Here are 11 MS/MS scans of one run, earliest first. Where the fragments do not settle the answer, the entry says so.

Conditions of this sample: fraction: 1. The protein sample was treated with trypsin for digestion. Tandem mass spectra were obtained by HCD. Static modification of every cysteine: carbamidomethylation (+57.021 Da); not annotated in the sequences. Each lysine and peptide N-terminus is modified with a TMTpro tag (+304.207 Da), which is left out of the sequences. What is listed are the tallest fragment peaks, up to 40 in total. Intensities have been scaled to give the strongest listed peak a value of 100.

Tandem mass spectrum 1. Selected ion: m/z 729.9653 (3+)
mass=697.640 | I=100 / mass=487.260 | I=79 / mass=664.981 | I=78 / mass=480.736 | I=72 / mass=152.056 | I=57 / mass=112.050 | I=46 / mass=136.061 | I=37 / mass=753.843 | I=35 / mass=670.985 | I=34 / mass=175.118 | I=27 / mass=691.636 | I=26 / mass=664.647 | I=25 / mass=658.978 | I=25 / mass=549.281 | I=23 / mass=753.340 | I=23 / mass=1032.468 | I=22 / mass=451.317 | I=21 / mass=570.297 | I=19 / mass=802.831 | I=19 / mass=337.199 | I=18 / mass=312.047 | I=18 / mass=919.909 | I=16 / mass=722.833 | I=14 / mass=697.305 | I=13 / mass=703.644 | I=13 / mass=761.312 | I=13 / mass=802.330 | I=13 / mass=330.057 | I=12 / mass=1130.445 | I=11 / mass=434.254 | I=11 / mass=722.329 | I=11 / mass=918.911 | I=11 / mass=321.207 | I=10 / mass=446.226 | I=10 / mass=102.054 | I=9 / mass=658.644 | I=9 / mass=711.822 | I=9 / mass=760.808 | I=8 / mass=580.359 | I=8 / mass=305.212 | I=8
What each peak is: 175.12 -> y1; 487.26 -> y4; 1130.45 -> y9; 434.25 -> b1; 549.28 -> b2; 446.23 -> b5 2+; 760.81 -> b10 2+; 570.30 -> y5-H3PO4; 1032.47 -> y9-H3PO4; 480.74 -> b6-H3PO4 2+; 711.82 -> b10-H3PO4 2+; 802.33 -> b11-H3PO4 2+; 697.31 -> p-H3PO4 3+; 102.05 -> imm(E); 305.21 -> tag ion; 761.31 -> b10 2+ isotope; 802.83 -> b11-H3PO4 2+ isotope
Best candidate: EDGRES(+79.97)PSYDT(+79.97)PSQR, firm, 98%
Error: -4.7 ppm
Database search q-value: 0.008

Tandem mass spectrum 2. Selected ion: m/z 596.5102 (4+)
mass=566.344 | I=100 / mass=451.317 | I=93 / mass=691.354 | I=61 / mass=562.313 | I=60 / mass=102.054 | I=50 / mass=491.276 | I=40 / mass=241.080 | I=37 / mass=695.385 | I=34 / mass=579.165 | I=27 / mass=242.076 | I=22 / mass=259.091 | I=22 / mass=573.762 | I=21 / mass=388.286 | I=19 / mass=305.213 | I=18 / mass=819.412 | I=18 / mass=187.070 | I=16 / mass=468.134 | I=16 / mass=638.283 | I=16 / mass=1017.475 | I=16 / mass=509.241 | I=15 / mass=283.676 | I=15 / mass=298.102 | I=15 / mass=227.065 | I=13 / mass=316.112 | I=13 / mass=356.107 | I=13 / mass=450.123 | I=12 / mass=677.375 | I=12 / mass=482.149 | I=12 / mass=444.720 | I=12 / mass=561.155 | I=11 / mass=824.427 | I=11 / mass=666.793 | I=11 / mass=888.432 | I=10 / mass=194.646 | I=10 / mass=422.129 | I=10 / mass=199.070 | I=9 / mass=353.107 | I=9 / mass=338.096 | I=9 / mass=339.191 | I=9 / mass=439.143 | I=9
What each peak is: 451.32 -> y1; 566.34 -> y2; 283.68 -> y2 2+; 695.39 -> y3; 824.43 -> y4; 491.28 -> b2; 562.31 -> b3; 691.35 -> b4; 819.41 -> b5; 677.38 -> y3-H2O; 339.19 -> y3-H2O 2+; 888.43 -> b6-H3PO4; 1017.48 -> b7-H3PO4; 187.07 -> internal AD; 241.08 -> internal EE-H2O; 259.09 -> internal EE; 298.10 -> internal EAD-H2O; 316.11 -> internal EAD; 102.05 -> imm(E); 305.21 -> tag ion
Best candidate: GEAEQS(+79.97)EEEADEEDK, fair, 65%; or GEAEQS(+79.97)EEEGEEEDK, speculative, 25%

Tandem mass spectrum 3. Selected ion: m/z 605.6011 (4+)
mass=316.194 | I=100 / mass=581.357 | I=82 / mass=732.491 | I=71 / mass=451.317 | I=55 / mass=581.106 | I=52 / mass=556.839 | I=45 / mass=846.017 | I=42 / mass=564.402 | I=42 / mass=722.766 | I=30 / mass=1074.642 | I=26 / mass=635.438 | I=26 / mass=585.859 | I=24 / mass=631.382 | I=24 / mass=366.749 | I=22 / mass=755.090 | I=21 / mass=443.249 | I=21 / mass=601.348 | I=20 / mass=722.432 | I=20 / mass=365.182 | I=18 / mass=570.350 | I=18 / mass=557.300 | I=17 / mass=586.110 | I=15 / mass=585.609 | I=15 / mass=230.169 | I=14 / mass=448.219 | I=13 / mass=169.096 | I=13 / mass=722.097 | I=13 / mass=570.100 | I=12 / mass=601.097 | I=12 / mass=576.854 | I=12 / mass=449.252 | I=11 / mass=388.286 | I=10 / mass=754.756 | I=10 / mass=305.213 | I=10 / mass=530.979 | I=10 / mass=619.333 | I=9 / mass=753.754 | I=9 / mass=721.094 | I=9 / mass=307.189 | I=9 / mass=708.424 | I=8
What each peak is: 451.32 -> y1; 564.40 -> y2; 635.44 -> y3; 732.49 -> y4; 366.75 -> y4 2+; 1074.64 -> y8; 846.02 -> y11 2+; 365.18 -> b3 2+; 449.25 -> b6 3+; 619.33 -> b12 3+; 631.38 -> b3-H3PO4; 316.19 -> b3-H3PO4 2+; 448.22 -> b5-H2O 2+; 581.11 -> p-H3PO4 4+; 601.10 -> p-H2O 4+; 601.35 -> p-NH3 4+; 169.10 -> internal AP; 305.21 -> tag ion; 581.36 -> p-H3PO4 4+ isotope
Best candidate: RTS(+79.97)PSKPSSAPALK, good, 85%
Error: -2.7 ppm
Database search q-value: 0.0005

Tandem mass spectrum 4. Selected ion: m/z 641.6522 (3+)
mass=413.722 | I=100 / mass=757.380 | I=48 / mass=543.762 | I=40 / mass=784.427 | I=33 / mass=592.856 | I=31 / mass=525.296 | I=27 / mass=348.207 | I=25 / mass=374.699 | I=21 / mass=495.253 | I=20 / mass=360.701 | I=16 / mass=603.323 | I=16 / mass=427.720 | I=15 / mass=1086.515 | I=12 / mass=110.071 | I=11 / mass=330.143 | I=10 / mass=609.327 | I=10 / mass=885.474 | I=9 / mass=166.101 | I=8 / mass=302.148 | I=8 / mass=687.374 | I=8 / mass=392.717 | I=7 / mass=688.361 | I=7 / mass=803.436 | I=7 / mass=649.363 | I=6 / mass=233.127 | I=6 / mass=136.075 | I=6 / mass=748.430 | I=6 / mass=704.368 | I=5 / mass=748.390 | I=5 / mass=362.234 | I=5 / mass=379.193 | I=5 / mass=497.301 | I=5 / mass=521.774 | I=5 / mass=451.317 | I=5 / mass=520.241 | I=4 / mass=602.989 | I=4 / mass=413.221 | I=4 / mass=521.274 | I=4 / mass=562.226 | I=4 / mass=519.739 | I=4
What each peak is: 687.37 -> y7; 784.43 -> y8; 392.72 -> y8 2+; 885.47 -> y9; 519.74 -> b6 2+; 704.37 -> b4-H3PO4; 803.44 -> b5-H3PO4; 521.27 -> b7-H3PO4 2+; 110.07 -> imm(H); 520.24 -> b6 2+ isotope; 521.77 -> b7-H3PO4 2+ isotope
Best candidate: S(+79.97)LGCVHTPPSVATGR, fair, 80%

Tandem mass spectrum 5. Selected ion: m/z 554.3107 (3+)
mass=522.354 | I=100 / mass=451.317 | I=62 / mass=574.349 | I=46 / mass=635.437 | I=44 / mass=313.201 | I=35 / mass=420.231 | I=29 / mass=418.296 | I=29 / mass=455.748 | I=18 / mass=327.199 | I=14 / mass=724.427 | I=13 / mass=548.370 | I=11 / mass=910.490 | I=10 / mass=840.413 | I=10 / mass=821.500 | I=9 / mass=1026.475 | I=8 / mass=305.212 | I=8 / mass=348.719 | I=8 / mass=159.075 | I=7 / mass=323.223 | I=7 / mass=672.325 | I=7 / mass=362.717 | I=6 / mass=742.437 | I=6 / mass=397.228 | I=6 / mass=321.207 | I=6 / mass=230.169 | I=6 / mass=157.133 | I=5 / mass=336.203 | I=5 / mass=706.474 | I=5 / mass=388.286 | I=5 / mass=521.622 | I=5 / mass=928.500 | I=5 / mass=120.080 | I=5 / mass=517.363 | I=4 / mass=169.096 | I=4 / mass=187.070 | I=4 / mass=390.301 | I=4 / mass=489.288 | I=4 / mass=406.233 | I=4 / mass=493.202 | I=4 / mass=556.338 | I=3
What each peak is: 451.32 -> y1; 522.35 -> y2; 635.44 -> y3; 706.47 -> y4; 821.50 -> y5; 418.30 -> b1; 672.33 -> b3; 840.41 -> b5; 1026.48 -> b7; 574.35 -> b3-H3PO4; 742.44 -> b5-H3PO4; 928.50 -> b7-H3PO4; 390.30 -> a1; 159.08 -> internal AD-CO; 169.10 -> internal PA; 187.07 -> internal AD; 305.21 -> tag ion
Best candidate: LSS(+79.97)PADAIAK, fair, 75%; or LS(+79.97)SPADAIAK, speculative, 25%

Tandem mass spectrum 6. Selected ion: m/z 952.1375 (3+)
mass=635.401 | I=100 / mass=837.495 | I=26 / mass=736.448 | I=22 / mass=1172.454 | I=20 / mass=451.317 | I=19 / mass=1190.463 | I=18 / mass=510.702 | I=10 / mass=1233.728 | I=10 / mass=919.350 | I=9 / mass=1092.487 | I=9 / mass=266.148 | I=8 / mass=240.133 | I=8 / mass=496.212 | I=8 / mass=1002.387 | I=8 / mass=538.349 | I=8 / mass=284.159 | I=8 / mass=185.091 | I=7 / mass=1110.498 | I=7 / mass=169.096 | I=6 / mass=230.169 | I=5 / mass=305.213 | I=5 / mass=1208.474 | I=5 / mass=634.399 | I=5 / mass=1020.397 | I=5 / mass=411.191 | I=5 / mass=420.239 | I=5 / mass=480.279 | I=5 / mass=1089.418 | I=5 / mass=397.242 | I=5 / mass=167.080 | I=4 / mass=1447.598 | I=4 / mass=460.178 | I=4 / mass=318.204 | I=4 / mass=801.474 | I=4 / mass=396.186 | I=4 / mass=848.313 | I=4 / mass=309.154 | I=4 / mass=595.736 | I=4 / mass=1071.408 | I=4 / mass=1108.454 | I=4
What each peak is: 451.32 -> y1; 538.35 -> y2; 635.40 -> y3; 318.20 -> y3 2+; 736.45 -> y4; 837.50 -> y5; 1233.73 -> y9; 420.24 -> b1; 848.31 -> b4; 919.35 -> b5; 1020.40 -> b6; 1208.47 -> b8; 1447.60 -> b11; 1002.39 -> b6-H2O; 1089.42 -> b7-H2O; 1110.50 -> b8-H3PO4; 1190.46 -> b8-H2O; 167.08 -> internal SP-H2O; 169.10 -> internal PA; 185.09 -> internal SP; 240.13 -> internal PAA; 266.15 -> internal PSV-H2O; 284.16 -> internal PSV; 397.24 -> internal PSVL; 305.21 -> tag ion
Best candidate: DS(+79.97)M(+15.99)NATSTPAASSPSVLTTPSK, firm, 98%
Error: -2.0 ppm
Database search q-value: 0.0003

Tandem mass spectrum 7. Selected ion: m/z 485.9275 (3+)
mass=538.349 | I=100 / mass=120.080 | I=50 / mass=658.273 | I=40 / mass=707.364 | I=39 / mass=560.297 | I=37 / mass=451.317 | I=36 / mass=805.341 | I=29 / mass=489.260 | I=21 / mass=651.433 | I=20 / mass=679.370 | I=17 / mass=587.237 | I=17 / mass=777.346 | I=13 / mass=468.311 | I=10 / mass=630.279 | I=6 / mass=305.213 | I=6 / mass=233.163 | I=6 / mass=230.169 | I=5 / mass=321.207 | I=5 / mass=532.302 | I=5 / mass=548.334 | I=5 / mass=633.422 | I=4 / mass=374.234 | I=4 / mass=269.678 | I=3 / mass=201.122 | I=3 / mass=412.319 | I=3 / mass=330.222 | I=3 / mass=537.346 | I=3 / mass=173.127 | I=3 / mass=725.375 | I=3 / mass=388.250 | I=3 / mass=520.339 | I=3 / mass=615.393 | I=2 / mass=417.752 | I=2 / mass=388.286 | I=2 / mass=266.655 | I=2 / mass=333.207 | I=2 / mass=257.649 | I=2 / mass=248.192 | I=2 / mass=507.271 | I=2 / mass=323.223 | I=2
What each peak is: 451.32 -> y1; 538.35 -> y2; 269.68 -> y2 2+; 651.43 -> y3; 587.24 -> b2; 658.27 -> b3; 805.34 -> b4; 520.34 -> y2-H2O; 633.42 -> y3-H2O; 489.26 -> b2-H3PO4; 560.30 -> b3-H3PO4; 707.36 -> b4-H3PO4; 630.28 -> a3; 777.35 -> a4; 173.13 -> internal LS-CO; 201.12 -> internal LS; 120.08 -> imm(F); 305.21 -> tag ion
Best candidate: S(+79.97)DAFLSK, firm, 99%
Error: -4.2 ppm
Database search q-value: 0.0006

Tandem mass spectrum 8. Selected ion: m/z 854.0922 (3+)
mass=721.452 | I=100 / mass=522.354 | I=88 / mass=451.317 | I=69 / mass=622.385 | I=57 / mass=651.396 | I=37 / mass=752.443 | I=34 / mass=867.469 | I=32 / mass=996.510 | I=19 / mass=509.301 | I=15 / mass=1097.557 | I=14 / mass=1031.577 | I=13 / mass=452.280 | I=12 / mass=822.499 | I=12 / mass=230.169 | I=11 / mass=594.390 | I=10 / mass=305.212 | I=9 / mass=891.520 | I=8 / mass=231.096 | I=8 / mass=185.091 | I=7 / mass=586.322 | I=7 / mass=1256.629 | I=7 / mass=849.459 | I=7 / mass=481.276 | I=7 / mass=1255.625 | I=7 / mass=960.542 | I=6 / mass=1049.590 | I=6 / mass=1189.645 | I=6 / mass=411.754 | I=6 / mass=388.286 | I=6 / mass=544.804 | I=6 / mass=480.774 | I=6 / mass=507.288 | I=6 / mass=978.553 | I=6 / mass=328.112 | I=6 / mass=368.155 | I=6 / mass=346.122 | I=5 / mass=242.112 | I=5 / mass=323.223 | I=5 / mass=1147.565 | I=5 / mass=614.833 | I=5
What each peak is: 451.32 -> y1; 522.35 -> y2; 651.40 -> y3; 752.44 -> y4; 867.47 -> y5; 996.51 -> y6; 1097.56 -> y7; 1255.63 -> y9; 452.28 -> b1; 509.30 -> b2; 622.39 -> b3; 721.45 -> b4; 822.50 -> b5; 1147.57 -> b8; 849.46 -> y5-H2O; 891.52 -> b6-H3PO4; 978.55 -> b7-H3PO4; 1049.59 -> b8-H3PO4; 594.39 -> a3; 231.10 -> internal TE; 328.11 -> internal TED-H2O; 346.12 -> internal TED; 305.21 -> tag ion; 1256.63 -> y9 isotope
Best candidate: FGIVTS(+79.97)SAGTGTTEDTEAK, fair, 70%; or FGIVTSS(+79.97)AGTGTTEDTEAK, speculative, 25%

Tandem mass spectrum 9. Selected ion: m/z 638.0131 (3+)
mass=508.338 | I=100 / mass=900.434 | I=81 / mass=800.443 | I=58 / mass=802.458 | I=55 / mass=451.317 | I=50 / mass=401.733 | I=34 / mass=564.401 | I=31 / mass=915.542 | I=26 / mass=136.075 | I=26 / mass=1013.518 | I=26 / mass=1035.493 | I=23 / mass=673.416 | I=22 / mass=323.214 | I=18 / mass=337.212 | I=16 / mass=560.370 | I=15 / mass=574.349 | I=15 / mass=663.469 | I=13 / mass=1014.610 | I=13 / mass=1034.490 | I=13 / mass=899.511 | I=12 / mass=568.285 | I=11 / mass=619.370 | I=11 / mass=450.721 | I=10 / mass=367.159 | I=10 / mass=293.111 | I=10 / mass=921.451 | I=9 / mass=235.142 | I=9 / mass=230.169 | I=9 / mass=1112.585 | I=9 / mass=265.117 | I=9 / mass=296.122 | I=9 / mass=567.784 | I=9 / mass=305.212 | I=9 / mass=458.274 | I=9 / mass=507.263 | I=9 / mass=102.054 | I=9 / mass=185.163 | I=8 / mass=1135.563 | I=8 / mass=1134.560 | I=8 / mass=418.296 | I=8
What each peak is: 451.32 -> y1; 508.34 -> y2; 800.44 -> y4; 899.51 -> y5; 900.43 -> b5; 1013.52 -> b6; 1112.59 -> b7; 619.37 -> y3-H2O; 574.35 -> b3-H3PO4; 673.42 -> b4-H3PO4; 802.46 -> b5-H3PO4; 915.54 -> b6-H3PO4; 1014.61 -> b7-H3PO4; 265.12 -> internal YE-CO; 293.11 -> internal YE; 102.05 -> imm(E); 136.08 -> imm(Y); 305.21 -> tag ion
Best candidate: SLS(+79.97)VEIVYEGK, tentative, 60%; or S(+79.97)LSVEIVYEGK, speculative, 35%

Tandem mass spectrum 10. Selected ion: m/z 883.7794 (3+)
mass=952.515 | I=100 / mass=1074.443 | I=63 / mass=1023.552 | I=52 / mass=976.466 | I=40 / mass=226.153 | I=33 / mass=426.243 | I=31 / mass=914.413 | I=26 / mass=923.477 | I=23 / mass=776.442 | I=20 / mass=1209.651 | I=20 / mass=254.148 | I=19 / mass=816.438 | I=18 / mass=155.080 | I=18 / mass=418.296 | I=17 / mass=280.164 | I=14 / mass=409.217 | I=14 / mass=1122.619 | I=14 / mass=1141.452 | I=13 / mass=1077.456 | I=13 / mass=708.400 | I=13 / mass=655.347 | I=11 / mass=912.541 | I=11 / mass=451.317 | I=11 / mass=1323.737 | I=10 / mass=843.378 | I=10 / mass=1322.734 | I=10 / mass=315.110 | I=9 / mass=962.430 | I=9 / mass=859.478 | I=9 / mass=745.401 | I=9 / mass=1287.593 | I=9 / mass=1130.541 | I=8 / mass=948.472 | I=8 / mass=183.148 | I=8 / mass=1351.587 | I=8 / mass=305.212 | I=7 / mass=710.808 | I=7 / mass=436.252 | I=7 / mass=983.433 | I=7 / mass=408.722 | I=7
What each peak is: 426.24 -> y4; 655.35 -> y6; 952.52 -> y9; 1023.55 -> y10; 1122.62 -> y11; 1209.65 -> y12; 1322.73 -> y13; 418.30 -> b1; 843.38 -> b4; 914.41 -> b5; 1074.44 -> b6; 409.22 -> y4-NH3; 745.40 -> b4-H3PO4; 816.44 -> b5-H3PO4; 976.47 -> b6-H3PO4; 1130.54 -> b8-H3PO4; 155.08 -> internal PG; 254.15 -> internal PGV; 315.11 -> internal CPG; 305.21 -> tag ion; 1323.74 -> y13 isotope
Best candidate: LS(+79.97)EEACPGVLSVAPTVTQPPGR, good, 95%
Error: -1.6 ppm
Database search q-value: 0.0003

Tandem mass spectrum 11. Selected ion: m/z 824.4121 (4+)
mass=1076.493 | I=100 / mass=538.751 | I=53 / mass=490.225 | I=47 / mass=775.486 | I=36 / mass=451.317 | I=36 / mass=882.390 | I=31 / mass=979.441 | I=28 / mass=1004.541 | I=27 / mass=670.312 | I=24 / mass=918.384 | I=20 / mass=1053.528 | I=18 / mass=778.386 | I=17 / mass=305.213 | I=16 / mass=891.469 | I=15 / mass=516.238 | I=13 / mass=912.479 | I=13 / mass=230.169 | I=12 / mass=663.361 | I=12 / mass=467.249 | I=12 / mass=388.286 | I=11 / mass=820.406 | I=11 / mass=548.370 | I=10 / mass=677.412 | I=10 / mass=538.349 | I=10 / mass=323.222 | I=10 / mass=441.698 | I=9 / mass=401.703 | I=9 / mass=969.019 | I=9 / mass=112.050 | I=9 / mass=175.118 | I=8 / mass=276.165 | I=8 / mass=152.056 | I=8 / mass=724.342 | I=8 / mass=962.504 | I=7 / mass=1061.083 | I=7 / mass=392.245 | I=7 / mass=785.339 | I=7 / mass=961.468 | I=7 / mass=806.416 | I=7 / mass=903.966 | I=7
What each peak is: 175.12 -> y1; 670.31 -> y6; 785.34 -> y7; 882.39 -> y8; 441.70 -> y8 2+; 979.44 -> y9; 490.23 -> y9 2+; 1076.49 -> y10; 538.75 -> y10 2+; 392.25 -> b1; 918.38 -> b6; 961.47 -> b12 2+; 1053.53 -> b14 2+; 820.41 -> b6-H3PO4; 912.48 -> b12-H3PO4 2+; 969.02 -> b13-H3PO4 2+; 1004.54 -> b14-H3PO4 2+; 1061.08 -> b15-H3PO4 2+; 663.36 -> internal DKD; 778.39 -> internal DKDD; 305.21 -> tag ion
Best candidate: SS(+79.97)STGNLLDKDDLALPPPDYGTSSR, tentative, 45%; or SSS(+79.97)TGNLLDKDDLALPPPDYGTSSR, tentative, 40%; or SSST(+79.97)GNLLDKDDLALPPPDYGTSSR, speculative, 10%